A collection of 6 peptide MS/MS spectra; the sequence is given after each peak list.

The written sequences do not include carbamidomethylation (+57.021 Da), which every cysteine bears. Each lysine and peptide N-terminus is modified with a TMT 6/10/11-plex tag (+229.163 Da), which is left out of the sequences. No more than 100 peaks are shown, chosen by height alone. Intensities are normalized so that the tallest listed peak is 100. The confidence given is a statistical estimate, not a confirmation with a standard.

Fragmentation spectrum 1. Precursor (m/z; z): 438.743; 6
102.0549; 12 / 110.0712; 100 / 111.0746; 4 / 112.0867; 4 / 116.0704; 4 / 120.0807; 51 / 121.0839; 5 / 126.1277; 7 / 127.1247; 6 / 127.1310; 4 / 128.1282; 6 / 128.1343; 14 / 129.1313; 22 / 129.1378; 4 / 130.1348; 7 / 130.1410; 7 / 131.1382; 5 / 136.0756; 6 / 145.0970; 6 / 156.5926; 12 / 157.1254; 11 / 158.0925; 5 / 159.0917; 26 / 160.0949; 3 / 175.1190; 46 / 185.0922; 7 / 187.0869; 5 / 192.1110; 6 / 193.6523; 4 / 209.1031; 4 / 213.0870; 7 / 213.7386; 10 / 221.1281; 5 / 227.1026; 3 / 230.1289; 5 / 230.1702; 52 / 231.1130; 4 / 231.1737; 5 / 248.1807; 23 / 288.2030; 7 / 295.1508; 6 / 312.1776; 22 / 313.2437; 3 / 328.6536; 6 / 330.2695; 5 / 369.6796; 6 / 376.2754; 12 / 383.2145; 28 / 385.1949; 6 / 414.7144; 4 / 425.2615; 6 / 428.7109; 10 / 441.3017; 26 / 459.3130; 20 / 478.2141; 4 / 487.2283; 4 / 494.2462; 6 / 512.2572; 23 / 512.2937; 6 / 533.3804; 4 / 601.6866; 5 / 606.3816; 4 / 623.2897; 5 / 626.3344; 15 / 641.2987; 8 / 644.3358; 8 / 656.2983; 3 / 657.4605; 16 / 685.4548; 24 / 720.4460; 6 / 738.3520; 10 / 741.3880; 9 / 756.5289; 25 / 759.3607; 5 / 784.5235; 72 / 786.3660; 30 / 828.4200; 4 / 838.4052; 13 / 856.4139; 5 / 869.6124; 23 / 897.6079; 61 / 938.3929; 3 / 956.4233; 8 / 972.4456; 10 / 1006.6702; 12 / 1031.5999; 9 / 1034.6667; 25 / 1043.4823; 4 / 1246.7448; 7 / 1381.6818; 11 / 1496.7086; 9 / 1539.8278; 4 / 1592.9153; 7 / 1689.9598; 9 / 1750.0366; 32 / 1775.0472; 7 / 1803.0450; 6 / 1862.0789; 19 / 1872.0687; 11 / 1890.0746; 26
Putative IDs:
  RSIVVIHPDTGRELSPEEAHR | 0.99
Intensity explained: 64%
Peaks accounted for: 110.0712 imm H | 784.5235 b5 | 897.6079 b6 | 230.1702 whole tag | 175.1190 y1 | 383.2145 y3 | 1890.0746 b15 | 756.5289 a5 | 1034.6667 b7 | 685.4548 b4 | 869.6124 a6 | 512.2572 y4 | 312.1776 y2 | 129.1313 tag reporter | 1862.0789 a15 | 657.4605 a4 | 128.1343 tag reporter | 102.0549 imm E | 1006.6702 a7 | 156.5926 y2^2+ | 1872.0687 b15-18 | 1381.6818 y12 | 738.3520 y6 | 1689.9598 b13 | 1496.7086 y13 | 641.2987 y5 | 1246.7448 b9 | 126.1277 tag reporter | 130.1348 tag reporter | 185.0922 int(SP) | 1775.0472 a14 | 213.0870 int(PD) | 130.1410 tag reporter | 295.1508 y2-17 | 494.2462 y4-18 | 128.1282 tag reporter | 127.1247 tag reporter | 369.6796 y6^2+ | 1803.0450 b14 | 192.1110 y3^2+ | 623.2897 y5-18 | 231.1737 whole tag isotope | 601.6866 b14^3+ | 131.1382 tag reporter | 158.0925 y1-17 | 111.0746 imm H isotope | 127.1310 tag reporter | 129.1378 tag reporter | 209.1031 int(AH) | 112.0867 imm R-17 | 227.1026 int(PE) | 656.2983 int(PDTGRE)

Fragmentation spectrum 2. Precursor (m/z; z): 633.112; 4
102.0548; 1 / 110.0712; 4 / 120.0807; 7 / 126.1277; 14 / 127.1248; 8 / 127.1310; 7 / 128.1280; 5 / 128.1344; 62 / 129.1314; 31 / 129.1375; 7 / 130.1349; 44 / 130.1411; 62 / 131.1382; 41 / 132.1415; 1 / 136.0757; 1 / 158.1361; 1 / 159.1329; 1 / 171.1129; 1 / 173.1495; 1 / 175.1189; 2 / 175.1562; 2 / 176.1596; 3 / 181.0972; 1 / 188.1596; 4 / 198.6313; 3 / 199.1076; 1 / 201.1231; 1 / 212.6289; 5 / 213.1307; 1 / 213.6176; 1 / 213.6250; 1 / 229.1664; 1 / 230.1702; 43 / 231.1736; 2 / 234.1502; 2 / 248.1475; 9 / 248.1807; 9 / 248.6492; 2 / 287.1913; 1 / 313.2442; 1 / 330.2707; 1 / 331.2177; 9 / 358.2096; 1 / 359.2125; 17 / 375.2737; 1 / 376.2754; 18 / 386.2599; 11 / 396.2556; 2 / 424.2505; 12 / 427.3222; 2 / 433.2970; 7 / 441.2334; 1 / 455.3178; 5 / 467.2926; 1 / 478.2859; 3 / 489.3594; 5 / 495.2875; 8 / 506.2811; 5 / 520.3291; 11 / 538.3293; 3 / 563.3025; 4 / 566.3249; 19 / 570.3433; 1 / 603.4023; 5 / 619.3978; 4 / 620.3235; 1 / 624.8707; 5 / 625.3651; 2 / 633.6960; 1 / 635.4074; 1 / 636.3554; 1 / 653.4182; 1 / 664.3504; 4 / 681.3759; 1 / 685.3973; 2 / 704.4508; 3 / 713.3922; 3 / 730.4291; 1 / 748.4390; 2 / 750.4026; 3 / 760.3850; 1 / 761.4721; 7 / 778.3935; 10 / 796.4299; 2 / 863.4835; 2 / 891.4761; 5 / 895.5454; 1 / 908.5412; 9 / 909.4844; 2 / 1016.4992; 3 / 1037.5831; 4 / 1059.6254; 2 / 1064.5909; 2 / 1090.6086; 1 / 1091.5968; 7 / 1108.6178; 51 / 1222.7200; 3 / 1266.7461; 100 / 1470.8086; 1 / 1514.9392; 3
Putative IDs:
  GHAAFTSDPKPTIEVSGK | 0.99
Intensity explained: 58%
Peaks accounted for: 130.1411 tag reporter | 128.1344 tag reporter | 130.1349 tag reporter | 230.1702 whole tag | 131.1382 tag reporter | 129.1314 tag reporter | 566.3249 b4 | 376.2754 y1 | 126.1277 tag reporter | 424.2505 b2 | 520.3291 y3 | 248.1475 b3^2+ | 127.1248 tag reporter | 495.2875 b3 | 129.1375 tag reporter | 127.1310 tag reporter | 120.0807 imm F | 433.2970 y2 | 128.1280 tag reporter | 212.6289 b2^2+ | 619.3978 y4 | 110.0712 imm H | 713.3922 b5 | 1016.4992 b8 | 538.3293 a4 | 796.4299 b6-18 | 1059.6254 y8 | 748.4390 y5 | 231.1736 whole tag isotope | 685.3973 a5 | 248.6492 b3^2+ isotope | 396.2556 a2 | 1470.8086 b10 | 213.1307 b2^2+ isotope | 287.1913 b1 | 730.4291 y5-18 | 653.4182 int(PKPT) | 441.2334 int(PTIE) | 570.3433 int(DPK) | 467.2926 a3 | 102.0548 imm E | 895.5454 int(PKPTIE) | 132.1415 tag reporter isotope

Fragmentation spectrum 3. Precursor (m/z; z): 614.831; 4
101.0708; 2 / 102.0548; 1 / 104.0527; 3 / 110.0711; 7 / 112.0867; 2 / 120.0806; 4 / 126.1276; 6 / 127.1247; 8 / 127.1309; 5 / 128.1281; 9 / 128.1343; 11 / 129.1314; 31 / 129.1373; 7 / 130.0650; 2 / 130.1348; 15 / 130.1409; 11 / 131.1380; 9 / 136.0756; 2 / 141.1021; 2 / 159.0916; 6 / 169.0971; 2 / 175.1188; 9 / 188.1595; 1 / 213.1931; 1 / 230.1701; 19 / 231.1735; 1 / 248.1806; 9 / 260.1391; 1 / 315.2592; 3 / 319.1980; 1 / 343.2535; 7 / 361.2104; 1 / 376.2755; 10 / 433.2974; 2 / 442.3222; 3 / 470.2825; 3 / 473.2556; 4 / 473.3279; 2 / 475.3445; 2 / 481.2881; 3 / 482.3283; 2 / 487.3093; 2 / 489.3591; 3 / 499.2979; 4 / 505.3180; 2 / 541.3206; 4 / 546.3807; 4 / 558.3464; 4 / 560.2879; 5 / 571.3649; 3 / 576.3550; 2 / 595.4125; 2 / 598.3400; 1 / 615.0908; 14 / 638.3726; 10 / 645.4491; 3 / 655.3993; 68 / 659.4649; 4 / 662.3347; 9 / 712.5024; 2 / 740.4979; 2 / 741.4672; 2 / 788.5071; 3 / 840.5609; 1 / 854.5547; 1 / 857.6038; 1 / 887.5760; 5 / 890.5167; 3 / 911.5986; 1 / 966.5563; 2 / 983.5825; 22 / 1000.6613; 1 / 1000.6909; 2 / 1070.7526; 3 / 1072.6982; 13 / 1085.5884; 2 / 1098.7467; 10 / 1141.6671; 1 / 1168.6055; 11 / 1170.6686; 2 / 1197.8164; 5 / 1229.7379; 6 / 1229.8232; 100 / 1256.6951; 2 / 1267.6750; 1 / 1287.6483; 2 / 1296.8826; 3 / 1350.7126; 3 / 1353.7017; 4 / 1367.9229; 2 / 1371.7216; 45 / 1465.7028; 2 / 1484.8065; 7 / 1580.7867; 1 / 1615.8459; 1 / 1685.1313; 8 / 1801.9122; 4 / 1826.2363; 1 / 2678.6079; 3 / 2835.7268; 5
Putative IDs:
  RILQQDWSDLMADPAGVRR | 0.98
Intensity explained: 52%
Peaks accounted for: 655.3993 y6 | 1371.7216 b9 | 129.1314 tag reporter | 983.5825 b6 | 230.1701 whole tag | 130.1348 tag reporter | 128.1343 tag reporter | 130.1409 tag reporter | 638.3726 y6-17 | 175.1188 y1 | 131.1380 tag reporter | 128.1281 tag reporter | 127.1247 tag reporter | 1484.8065 b10 | 129.1373 tag reporter | 126.1276 tag reporter | 159.0916 imm W | 127.1309 tag reporter | 558.3464 y5 | 1353.7017 b9-18 | 1801.9122 b13 | 541.3206 y5-17 | 104.0527 imm M | 481.2881 int(PAGVR) | 470.2825 y4-17 | 487.3093 y4 | 1085.5884 y10 | 595.4125 b3-17 | 740.4979 b4 | 966.5563 b6-17 | 1256.6951 b8 | 482.3283 b2-17 | 101.0708 imm Q | 712.5024 a4 | 1287.6483 y12 | 112.0867 imm R-17 | 231.1735 whole tag isotope | 1615.8459 b11

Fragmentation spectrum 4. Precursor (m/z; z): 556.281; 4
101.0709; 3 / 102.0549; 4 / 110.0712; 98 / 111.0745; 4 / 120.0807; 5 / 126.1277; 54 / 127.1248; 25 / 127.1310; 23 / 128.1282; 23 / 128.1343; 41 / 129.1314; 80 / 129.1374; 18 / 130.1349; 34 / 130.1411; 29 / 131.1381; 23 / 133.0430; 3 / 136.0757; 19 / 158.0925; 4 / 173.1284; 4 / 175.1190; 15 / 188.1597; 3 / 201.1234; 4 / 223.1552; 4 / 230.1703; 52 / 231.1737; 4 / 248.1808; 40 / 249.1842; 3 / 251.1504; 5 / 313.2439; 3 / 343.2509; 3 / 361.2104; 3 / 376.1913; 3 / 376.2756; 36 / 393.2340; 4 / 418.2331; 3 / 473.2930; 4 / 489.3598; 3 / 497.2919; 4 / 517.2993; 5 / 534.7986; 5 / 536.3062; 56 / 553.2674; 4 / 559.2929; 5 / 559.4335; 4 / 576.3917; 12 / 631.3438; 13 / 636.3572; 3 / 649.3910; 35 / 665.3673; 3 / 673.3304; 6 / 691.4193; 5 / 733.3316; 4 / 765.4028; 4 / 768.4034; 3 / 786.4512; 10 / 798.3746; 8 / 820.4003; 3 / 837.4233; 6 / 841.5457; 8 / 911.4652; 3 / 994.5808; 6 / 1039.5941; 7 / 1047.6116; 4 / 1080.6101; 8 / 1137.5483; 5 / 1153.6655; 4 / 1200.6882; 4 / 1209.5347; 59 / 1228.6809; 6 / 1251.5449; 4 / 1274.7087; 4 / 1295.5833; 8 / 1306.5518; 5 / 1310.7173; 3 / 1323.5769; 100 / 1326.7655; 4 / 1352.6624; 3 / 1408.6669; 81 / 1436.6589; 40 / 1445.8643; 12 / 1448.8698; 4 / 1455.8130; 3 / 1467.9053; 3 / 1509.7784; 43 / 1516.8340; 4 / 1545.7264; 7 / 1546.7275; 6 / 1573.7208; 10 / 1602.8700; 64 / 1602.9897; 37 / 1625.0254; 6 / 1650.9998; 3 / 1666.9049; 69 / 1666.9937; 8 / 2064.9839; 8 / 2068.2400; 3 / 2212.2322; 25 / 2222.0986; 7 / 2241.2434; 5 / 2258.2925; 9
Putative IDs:
  YCQRPCDNLHLCK | 0.99
Intensity explained: 64%
Peaks accounted for: 1323.5769 b8 | 110.0712 imm H | 1408.6669 a9 | 129.1314 tag reporter | 1209.5347 b7 | 536.3062 y2 | 126.1277 tag reporter | 230.1703 whole tag | 128.1343 tag reporter | 1436.6589 b9 | 376.2756 y1 | 649.3910 y3 | 130.1349 tag reporter | 130.1411 tag reporter | 127.1248 tag reporter | 128.1282 tag reporter | 131.1381 tag reporter | 127.1310 tag reporter | 136.0757 imm Y | 129.1374 tag reporter | 1573.7208 b10 | 786.4512 y4 | 1295.5833 a8 | 1545.7264 a10 | 2222.0986 p | 1546.7275 a10 isotope | 837.4233 b4 | 1306.5518 b8-17 | 231.1737 whole tag isotope | 111.0745 imm H isotope | 393.2340 b1 | 553.2674 b2 | 133.0430 imm C(cam) | 101.0709 imm Q | 820.4003 b4-17

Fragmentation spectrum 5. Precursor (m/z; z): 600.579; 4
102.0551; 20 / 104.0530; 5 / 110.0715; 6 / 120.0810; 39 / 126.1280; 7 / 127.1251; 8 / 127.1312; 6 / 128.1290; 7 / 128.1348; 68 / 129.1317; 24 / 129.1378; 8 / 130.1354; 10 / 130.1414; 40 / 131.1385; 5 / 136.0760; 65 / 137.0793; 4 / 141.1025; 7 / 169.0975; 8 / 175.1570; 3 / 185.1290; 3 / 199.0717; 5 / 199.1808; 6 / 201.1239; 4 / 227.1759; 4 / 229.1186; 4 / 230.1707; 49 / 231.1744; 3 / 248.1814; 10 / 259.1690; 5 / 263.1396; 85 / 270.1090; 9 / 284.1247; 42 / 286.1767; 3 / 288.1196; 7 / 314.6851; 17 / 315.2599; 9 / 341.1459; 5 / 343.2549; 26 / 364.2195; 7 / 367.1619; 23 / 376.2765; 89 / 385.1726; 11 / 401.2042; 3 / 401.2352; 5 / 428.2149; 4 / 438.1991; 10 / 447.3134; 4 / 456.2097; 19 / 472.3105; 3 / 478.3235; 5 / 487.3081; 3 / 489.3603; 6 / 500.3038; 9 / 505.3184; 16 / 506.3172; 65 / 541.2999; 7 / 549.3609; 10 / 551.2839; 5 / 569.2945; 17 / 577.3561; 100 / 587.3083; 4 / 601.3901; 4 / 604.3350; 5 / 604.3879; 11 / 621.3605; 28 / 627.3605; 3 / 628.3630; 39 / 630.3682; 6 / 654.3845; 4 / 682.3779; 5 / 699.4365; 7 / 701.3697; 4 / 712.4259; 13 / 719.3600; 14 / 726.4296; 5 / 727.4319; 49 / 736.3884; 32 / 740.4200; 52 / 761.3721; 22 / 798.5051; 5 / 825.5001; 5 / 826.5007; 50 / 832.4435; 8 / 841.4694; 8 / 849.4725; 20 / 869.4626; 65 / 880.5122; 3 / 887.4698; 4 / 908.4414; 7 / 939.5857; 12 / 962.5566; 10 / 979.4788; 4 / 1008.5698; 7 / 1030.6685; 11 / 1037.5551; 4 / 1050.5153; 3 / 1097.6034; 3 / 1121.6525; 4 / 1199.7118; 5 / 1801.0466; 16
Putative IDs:
  LYAYEPADTALLLDNMK | 0.99
Intensity explained: 64%
Peaks accounted for: 577.3561 b3 | 376.2765 y1 | 128.1348 tag reporter | 136.0760 imm Y | 506.3172 b2 | 869.4626 b5 | 740.4200 b4 | 230.1707 whole tag | 284.1247 int(PAD) | 130.1414 tag reporter | 736.3884 y4 | 621.3605 y3 | 343.2549 b1 | 129.1317 tag reporter | 102.0551 imm E | 849.4725 y5 | 456.2097 int(PADTA) | 569.2945 int(PADTAL) | 719.3600 y4-17 | 712.4259 a4 | 385.1726 int(PADT) | 549.3609 a3 | 962.5566 y6 | 130.1354 tag reporter | 315.2599 a1 | 270.1090 int(ADT-18) | 841.4694 a5 | 169.0975 int(PA) | 127.1251 tag reporter | 832.4435 y5-17 | 129.1378 tag reporter | 128.1290 tag reporter | 126.1280 tag reporter | 141.1025 int(PA-28) | 288.1196 int(ADT) | 199.1808 int(LL-28) | 127.1312 tag reporter | 104.0530 imm M | 478.3235 a2 | 604.3350 y3-17 | 131.1385 tag reporter | 137.0793 imm Y isotope | 229.1186 int(LD) | 227.1759 int(LL) | 201.1239 int(LD-28) | 1037.5551 b7 | 286.1767 int(TAL) | 401.2042 int(DTAL) | 231.1744 whole tag isotope | 185.1290 int(AL)

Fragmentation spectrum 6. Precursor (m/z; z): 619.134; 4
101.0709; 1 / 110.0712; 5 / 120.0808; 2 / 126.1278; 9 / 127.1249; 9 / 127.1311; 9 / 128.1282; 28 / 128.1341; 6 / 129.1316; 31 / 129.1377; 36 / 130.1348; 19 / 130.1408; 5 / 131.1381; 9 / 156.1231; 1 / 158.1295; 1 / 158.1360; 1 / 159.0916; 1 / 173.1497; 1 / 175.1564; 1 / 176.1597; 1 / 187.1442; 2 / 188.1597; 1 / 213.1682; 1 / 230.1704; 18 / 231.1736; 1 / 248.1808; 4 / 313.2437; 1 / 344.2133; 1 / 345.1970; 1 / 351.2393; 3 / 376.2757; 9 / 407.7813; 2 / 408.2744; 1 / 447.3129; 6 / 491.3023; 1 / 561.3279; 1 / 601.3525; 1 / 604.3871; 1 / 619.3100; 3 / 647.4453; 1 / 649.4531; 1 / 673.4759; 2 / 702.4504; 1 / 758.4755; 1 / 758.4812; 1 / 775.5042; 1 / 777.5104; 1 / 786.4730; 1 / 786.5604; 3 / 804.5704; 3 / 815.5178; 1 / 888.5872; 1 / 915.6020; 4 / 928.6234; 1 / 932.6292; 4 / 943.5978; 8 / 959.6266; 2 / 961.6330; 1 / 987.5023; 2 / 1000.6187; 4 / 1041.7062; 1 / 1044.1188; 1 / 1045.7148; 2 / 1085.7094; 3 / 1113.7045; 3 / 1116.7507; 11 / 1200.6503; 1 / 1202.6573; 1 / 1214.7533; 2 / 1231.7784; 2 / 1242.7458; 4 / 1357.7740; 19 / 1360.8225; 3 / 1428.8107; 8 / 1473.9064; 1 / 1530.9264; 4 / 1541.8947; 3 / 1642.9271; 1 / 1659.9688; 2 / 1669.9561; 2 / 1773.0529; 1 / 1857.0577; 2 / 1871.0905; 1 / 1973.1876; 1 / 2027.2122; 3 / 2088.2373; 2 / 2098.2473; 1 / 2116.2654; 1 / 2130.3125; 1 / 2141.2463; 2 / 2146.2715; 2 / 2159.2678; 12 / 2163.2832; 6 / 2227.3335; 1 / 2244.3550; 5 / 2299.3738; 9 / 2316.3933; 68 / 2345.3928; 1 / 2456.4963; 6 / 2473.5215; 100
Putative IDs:
  NKLEGLEDALQKAK | 0.99
Intensity explained: 70%
Peaks accounted for: 2473.5215 p | 129.1377 tag reporter | 129.1316 tag reporter | 128.1282 tag reporter | 130.1348 tag reporter | 1357.7740 b8 | 230.1704 whole tag | 1116.7507 y6 | 127.1311 tag reporter | 127.1249 tag reporter | 126.1278 tag reporter | 131.1381 tag reporter | 376.2757 y1 | 943.5978 b4 | 1428.8107 b9 | 447.3129 y2 | 128.1341 tag reporter | 130.1408 tag reporter | 1530.9264 y10 | 1242.7458 b7 | 1000.6187 b5 | 932.6292 y4 | 915.6020 y4-17 | 1541.8947 b10 | 1113.7045 b6 | 1360.8225 y8 | 351.2393 b2^2+ | 786.5604 a3 | 804.5704 y3 | 1085.7094 a6 | 2027.2122 b12 | 673.4759 a2 | 1231.7784 y7 | 1659.9688 y11 | 1045.7148 y5 | 1669.9561 b11 | 407.7813 b3^2+ | 1214.7533 y7-17 | 344.2133 b1 | 231.1736 whole tag isotope | 1773.0529 y12 | 2098.2473 b13 | 2130.3125 y13 | 101.0709 imm Q | 1473.9064 y9

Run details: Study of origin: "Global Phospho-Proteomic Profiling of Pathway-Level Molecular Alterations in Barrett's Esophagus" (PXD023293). The specimen is from Homo sapiens. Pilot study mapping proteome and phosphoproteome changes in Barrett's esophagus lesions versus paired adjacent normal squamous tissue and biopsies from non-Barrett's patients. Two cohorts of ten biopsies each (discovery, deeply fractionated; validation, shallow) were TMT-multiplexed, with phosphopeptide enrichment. The enzyme used for digestion was trypsin. The instrument in this experiment was Q Exactive HF-X. Charge deconvolution was applied to those fragments whose charge was readable.